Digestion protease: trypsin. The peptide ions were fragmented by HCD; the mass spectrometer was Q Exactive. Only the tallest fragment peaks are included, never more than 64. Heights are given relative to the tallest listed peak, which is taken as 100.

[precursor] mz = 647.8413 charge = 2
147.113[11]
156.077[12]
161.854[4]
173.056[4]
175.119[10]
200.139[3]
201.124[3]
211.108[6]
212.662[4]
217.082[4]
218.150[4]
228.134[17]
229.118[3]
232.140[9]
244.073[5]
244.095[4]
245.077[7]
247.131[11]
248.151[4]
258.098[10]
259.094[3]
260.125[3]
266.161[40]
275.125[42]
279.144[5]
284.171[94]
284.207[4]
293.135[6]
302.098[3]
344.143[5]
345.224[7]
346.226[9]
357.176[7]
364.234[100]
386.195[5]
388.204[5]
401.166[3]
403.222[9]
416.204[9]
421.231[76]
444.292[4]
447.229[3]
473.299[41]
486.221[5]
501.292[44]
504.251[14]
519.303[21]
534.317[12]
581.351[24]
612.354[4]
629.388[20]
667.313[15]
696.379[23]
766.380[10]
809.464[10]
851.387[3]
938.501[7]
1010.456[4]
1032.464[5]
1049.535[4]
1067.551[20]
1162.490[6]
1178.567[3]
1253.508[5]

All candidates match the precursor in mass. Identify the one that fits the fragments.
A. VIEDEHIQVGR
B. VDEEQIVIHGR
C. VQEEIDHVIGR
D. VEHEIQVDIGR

VQEEIDHVIGR, listed as C. Totals of matched b and y ions: 2 for A, 4 for B, 13 for C and 4 for D.

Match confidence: high
Annotated peaks:
175.119  y(1)
200.139  a(2)
211.108  b(2)-NH3
228.134  b(2)
232.140  y(2)
345.224  y(3)
357.176  b(3)
444.292  y(4)
486.221  b(4)
581.351  y(5)
696.379  y(6)
809.464  y(7)
851.387  b(7)
938.501  y(8)
1049.535  y(9)-H2O
1067.551  y(9)
1178.567  y(10)-NH3